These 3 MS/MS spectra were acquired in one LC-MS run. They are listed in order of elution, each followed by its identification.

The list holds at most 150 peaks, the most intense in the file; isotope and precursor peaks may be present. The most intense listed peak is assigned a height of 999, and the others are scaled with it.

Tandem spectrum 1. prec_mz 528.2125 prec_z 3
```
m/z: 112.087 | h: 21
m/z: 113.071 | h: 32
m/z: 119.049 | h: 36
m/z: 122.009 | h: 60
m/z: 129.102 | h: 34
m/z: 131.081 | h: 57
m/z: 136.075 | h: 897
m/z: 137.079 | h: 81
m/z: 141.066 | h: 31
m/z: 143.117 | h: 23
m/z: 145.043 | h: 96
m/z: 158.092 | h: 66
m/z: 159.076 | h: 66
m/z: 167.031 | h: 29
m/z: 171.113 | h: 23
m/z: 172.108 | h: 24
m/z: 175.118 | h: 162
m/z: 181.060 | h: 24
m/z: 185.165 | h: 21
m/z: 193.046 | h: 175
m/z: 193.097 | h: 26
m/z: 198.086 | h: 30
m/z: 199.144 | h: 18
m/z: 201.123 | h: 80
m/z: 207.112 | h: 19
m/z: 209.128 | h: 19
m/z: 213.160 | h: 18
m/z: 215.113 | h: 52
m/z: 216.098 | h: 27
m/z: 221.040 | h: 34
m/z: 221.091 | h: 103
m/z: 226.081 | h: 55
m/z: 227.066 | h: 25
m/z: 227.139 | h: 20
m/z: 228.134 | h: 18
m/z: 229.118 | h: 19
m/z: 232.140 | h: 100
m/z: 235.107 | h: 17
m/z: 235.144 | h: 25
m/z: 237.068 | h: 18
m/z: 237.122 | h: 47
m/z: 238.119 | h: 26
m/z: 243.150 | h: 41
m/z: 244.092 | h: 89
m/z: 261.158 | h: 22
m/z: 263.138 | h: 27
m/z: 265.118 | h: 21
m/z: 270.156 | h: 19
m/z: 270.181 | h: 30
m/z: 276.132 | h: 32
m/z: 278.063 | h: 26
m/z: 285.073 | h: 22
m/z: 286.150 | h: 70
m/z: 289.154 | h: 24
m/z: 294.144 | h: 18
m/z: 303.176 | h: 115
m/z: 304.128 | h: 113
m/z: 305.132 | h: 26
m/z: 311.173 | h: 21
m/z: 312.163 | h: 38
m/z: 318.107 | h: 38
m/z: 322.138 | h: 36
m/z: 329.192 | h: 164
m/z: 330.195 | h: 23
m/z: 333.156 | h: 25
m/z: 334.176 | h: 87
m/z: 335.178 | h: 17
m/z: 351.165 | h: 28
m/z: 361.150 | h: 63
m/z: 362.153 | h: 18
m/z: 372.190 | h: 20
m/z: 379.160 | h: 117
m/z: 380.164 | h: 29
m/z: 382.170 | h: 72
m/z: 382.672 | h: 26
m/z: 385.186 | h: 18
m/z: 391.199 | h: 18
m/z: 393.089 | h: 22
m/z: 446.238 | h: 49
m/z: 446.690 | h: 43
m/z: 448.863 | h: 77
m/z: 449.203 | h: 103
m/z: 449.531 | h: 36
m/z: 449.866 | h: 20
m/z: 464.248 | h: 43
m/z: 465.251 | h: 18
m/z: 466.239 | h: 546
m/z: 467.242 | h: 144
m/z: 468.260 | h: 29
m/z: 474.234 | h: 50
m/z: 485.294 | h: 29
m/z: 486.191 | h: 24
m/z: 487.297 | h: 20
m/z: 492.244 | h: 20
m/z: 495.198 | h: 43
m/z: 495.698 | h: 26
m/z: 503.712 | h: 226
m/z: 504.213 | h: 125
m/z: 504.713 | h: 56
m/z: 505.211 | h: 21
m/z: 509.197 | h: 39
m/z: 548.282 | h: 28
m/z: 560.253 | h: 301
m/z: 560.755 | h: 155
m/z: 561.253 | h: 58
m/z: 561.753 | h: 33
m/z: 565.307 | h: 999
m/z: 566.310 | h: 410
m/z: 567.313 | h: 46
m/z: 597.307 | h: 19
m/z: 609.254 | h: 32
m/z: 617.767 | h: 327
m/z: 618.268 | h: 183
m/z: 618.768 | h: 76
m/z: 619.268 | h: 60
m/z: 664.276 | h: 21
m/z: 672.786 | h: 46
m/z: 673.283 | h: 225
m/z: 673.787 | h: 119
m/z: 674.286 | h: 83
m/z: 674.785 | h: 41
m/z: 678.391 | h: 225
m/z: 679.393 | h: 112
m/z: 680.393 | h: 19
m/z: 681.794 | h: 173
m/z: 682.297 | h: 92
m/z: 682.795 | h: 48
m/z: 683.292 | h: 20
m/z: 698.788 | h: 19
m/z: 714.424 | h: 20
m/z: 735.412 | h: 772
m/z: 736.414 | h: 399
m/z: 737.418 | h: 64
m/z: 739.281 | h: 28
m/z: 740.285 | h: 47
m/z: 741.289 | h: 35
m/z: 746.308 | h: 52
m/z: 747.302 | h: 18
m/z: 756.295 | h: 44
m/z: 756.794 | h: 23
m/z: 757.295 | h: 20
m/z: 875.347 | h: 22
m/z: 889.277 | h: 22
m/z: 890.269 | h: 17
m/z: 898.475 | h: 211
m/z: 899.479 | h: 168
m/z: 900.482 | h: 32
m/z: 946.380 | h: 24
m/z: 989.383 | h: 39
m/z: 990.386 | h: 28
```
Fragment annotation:
175.118 → y1
232.140 → y2
329.192 → y3
485.294 → y4
243.150 → y4++
382.170 → y6++
446.690 → y7++
503.712 → y8++
560.253 → y9++
617.767 → y10++
681.794 → y11++
756.295 → y12++
221.040 → b2
158.092 → y1-NH3
215.113 → y2-NH3
312.163 → y3-NH3
597.307 → y5-NH3
746.308 → y6-NH3
875.347 → y7-NH3
989.383 → y8-NH3
495.198 → y8-NH3++
609.254 → y10-NH3++
672.786 → y11-H2O++
673.283 → y11-NH3++
193.046 → a2
393.089 → internal-C[+45.9877]QD
112.087 → immonium R-NH3
330.195 → y3 13C
382.672 → y6++ 13C
495.698 → y8-NH3++ 13C
504.213 → y8++ 13C
504.713 → y8++ 13C2
505.211 → y8++ 13C3
560.755 → y9++ 13C
561.253 → y9++ 13C2
561.753 → y9++ 13C3
618.268 → y10++ 13C
618.768 → y10++ 13C2
619.268 → y10++ 13C3
673.787 → y11-NH3++ 13C
674.286 → y11-NH3++ 13C2
674.785 → y11-NH3++ 13C3
682.297 → y11++ 13C
682.795 → y11++ 13C2
683.292 → y11++ 13C3
756.794 → y12++ 13C
757.295 → y12++ 13C2
990.386 → y8-NH3 13C
Top hit: AC[+45.9877]QDINEC[+45.9877]ERPGR
Match probability: 90%
Apparently also in the isolation window: GTYGIVYAGR (2+), giving b2 159.076, y3 303.176, b3 322.138, b4 379.160, y4 466.239, b5 492.244, y5 565.307, y6 678.391, y7 735.412, y8 898.475

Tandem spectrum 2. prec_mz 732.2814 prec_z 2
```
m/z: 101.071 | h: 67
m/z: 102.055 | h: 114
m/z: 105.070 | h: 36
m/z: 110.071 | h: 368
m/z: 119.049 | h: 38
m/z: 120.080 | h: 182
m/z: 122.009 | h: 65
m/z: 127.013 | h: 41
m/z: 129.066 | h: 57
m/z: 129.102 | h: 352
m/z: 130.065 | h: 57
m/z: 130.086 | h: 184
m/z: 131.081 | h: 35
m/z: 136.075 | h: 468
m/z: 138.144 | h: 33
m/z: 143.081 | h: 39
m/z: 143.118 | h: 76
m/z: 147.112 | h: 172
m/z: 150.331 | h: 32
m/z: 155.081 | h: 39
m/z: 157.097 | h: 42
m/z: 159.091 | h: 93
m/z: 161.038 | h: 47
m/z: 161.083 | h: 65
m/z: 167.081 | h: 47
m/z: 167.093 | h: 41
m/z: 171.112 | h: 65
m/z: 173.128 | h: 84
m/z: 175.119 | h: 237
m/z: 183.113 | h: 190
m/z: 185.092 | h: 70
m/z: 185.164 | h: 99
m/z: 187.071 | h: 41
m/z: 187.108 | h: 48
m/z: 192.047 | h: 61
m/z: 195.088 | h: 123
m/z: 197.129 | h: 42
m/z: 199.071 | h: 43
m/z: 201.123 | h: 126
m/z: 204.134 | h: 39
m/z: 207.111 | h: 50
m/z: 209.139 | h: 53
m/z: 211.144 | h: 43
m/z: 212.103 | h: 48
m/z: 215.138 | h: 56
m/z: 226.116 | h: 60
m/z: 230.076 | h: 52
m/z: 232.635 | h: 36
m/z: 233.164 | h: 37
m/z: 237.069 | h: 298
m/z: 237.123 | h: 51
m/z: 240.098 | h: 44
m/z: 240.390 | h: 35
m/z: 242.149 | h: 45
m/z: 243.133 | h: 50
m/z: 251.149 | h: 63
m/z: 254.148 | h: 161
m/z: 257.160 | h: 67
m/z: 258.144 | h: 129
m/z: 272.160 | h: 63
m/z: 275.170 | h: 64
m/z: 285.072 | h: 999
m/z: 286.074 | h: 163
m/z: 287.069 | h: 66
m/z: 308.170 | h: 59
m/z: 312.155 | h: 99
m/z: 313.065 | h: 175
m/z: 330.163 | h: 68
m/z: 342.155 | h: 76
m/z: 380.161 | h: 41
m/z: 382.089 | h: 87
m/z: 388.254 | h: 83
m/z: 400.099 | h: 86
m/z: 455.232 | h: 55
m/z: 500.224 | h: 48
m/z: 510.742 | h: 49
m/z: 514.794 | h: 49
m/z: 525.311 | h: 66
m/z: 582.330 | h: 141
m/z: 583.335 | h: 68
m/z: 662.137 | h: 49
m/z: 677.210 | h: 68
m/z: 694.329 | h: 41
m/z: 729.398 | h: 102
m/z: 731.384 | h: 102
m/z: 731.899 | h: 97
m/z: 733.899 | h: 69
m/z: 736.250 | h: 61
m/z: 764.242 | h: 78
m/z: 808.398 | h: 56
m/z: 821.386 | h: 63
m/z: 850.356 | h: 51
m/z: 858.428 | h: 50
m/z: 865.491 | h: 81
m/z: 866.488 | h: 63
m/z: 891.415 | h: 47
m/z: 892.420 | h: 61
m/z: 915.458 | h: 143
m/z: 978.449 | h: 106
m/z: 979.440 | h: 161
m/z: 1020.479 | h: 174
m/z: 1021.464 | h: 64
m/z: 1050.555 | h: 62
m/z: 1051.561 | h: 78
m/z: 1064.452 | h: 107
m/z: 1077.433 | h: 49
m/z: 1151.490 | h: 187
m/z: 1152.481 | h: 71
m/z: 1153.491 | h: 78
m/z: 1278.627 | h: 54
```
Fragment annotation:
147.112 → y1
275.170 → y2
388.254 → y3
525.311 → y4
582.330 → y5
729.398 → y6
915.458 → y8
1064.452 → y9
1151.490 → y10
313.065 → b2
400.099 → b3
129.102 → y1-H2O
130.086 → y1-NH3
257.160 → y2-H2O
258.144 → y2-NH3
382.089 → b3-H2O
122.009 → a1
285.072 → a2
308.170 → internal-GHI
342.155 → internal-FGH
101.071 → immonium Q
102.055 → immonium E
110.071 → immonium H
120.080 → immonium F
136.075 → immonium Y
286.074 → a2 13C
583.335 → y5 13C
Top hit: C[+45.9877]YSC[+45.9877]GEFGHIQK
Match probability: 90%

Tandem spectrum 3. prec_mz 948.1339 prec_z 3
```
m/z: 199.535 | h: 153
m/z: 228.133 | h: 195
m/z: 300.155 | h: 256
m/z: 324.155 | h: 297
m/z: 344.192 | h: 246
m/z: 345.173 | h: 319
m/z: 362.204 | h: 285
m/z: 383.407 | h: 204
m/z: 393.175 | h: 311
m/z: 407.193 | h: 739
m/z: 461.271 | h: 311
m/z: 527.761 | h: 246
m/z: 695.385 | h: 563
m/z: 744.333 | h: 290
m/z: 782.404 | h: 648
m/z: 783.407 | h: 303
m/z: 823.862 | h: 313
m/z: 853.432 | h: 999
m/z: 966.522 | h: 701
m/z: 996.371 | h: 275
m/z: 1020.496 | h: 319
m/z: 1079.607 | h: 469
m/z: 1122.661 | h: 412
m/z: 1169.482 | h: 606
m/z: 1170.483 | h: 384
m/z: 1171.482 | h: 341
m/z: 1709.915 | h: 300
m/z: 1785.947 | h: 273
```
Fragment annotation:
362.204 → y3
461.271 → y4
782.404 → y7
853.432 → y8
966.522 → y9
1079.607 → y10
300.155 → b3
744.333 → b7
1020.496 → b9
1169.482 → b10
344.192 → y3-H2O
345.173 → y3-NH3
228.133 → internal-VQ
324.155 → internal-PPE
393.175 → internal-ASYA
783.407 → y7 13C
1170.483 → b10 13C
1171.482 → b10 13C2
Top hit: EGILSDEIYC[+45.9877]PPETAVLLASYAVQSK
Match probability: 90%
Protein: Moesin (MSN, A0A8C0NFX2)
Protein positions: 124-149

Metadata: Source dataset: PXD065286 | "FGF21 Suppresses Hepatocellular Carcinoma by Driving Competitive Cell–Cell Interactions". Species sampled: Canis lupus familiaris. The study asks how oncogenic hepatocytes trigger cell competition through FGF21, and whether S-nitrosylation of ASK1 drives this. This proteomics run maps S-nitrosylated cysteines on FLAG-tagged canine ASK1 from MDCK cells after tetracycline-induced Scrib knockdown. Sample conditions: strain: MDCK; material: cells; genotype: FLAG-tagged ASK1 stable expression with tetracycline-inducible Scrib shRNA; extract: biotin switch, anti-FLAG immunoprecipitation of ASK1, trypsin digest. The enzyme used for digestion was trypsin. The instrument used was Q Exactive.